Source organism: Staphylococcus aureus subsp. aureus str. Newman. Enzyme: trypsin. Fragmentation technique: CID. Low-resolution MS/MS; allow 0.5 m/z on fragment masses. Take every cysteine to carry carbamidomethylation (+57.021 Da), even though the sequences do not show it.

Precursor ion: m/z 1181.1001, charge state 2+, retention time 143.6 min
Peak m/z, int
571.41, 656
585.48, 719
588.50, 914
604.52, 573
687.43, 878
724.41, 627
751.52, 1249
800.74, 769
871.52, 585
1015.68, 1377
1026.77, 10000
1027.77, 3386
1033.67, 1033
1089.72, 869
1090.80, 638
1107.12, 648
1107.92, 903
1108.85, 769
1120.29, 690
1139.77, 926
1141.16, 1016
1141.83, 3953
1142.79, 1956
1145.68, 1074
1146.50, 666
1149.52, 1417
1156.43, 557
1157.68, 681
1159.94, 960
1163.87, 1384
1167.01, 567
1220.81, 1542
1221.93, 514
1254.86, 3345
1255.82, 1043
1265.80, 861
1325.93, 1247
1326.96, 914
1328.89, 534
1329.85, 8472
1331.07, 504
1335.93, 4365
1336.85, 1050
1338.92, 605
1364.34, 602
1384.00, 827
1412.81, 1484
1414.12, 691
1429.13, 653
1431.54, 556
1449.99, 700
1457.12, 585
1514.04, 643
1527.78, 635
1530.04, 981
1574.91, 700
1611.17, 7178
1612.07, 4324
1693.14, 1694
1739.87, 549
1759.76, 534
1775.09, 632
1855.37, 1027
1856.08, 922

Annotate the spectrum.
y9+ 1026.77 | y15+ 1611.17 | b12+ 1335.93 | y15+ isotope 1612.07 | y10+ 1141.83 | y9+ isotope 1027.77 | y11+ 1254.86 | y10+ isotope 1142.79 | b11+ 1220.81 | y13+ 1412.81 | b6+ 751.52 | y12+ 1325.93 | b12+ isotope 1336.85 | y11+ isotope 1255.82 | y5+ 588.50 | y12+ isotope 1326.96 | y6+ 687.43 | b10-H2O+ 1089.72 | y7+ 800.74 | y14+ 1514.04 | b10-H2O+ isotope 1090.80 | b5-H2O+ 604.52 | b11+ isotope 1221.93

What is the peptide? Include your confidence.
VM(+15.99)LFDEPTSALDPELVNDVLK (near certain, 99%)